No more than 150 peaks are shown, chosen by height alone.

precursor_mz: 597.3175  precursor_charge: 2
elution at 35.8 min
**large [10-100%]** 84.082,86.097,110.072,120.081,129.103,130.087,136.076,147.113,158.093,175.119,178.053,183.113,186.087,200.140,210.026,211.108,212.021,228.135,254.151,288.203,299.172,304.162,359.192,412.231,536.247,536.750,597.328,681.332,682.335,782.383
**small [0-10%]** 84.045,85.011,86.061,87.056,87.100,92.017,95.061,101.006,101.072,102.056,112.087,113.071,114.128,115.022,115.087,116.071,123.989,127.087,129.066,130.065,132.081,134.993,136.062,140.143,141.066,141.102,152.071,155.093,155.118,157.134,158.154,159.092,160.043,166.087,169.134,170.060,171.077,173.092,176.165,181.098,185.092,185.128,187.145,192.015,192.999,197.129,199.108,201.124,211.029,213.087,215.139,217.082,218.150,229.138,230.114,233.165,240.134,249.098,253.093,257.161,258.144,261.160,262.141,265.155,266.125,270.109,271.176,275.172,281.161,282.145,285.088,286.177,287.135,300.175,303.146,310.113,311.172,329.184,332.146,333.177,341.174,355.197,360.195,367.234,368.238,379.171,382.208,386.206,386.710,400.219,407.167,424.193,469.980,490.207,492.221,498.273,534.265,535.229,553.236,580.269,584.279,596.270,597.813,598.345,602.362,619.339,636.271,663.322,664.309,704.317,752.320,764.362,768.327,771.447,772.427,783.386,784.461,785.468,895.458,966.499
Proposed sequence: LNALTPGDHQK - 99%
Formula: C51H84N16O17
Monoisotopic mass: 1192.6200 Da
Mass error: +0.3 ppm
Explained intensity: 38%
Cleavages seen: 8 of 10
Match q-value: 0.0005
From protein: (S)-3-amino-2-methylpropionate transaminase (gabT, A0R6V5)
Position in protein: 115-125
Measured neutral mass: 1192.620 Da
Peaks accounted for: 84.045 is imm Q-NH3 | 84.082 is imm K-NH3 | 86.097 is imm L/I | 87.056 is imm N | 87.100 is imm L/I iso1 | 101.072 is imm Q | 110.072 is imm H | 129.103 is y1-H2O | 130.087 is y1-NH3 | 147.113 is y1 | 200.140 is a2 | 211.108 is b2-NH3 | 228.135 is b2 | 229.138 is b2 iso1 | 257.161 is y2-H2O | 258.144 is y2-NH3 | 270.109 is internal PGD | 271.176 is a3 | 275.172 is y2 | 281.161 is b3-H2O | 282.145 is b3-NH3 | 286.177 is internal ALT | 299.172 is b3 | 300.175 is b3 iso1 | 310.113 is internal GDH | 400.219 is internal NALT | 407.167 is internal PGDH | 412.231 is y3 | 535.229 is internal PGDHQ | 584.279 is y5 | 663.322 is y6-H2O | 664.309 is y6-NH3 | 681.332 is y6 | 682.335 is y6 iso1 | 764.362 is y7-H2O | 782.383 is y7 | 783.386 is y7 iso1 | 895.458 is y8 | 966.499 is y9

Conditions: The biological source of the sample is Mycolicibacterium smegmatis MC2 155. Conditions of this sample: strain: MC2155; treatment: anti-FLAG co-immunoprecipitation. Protein digestion was performed with trypsin. The measurements were made on Q Exactive.